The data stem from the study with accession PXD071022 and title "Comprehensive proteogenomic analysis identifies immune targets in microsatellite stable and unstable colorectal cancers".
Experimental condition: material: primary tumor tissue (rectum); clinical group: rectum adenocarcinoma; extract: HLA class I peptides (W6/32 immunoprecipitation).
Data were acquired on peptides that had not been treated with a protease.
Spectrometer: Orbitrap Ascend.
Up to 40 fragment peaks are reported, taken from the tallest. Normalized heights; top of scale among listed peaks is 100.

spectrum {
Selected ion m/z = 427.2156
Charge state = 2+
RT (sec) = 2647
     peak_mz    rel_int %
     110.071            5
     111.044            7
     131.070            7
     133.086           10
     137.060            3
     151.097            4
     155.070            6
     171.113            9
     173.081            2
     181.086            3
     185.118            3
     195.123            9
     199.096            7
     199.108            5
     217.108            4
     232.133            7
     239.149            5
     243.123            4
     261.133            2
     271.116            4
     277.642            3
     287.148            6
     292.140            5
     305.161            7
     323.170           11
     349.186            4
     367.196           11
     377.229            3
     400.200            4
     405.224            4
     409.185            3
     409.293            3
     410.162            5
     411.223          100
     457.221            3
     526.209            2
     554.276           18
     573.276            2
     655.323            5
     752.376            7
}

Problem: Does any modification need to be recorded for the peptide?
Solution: Modifications to report: none.

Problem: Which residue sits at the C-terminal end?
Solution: M, methionine.

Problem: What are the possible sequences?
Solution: TPTPGHIM (prob. 99%)

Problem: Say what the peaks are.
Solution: 110.071 is H immonium, 171.113 is a2, 199.108 is b2, 277.642 is y5^2+, 400.200 is y3, 457.221 is y4, 554.276 is y5, 573.276 is b6-H2O, 655.323 is y6, 752.376 is y7

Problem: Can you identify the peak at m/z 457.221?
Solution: At m/z 457.221 the ion is y4, which denotes the last 4 residues (GHIM), charge 1+.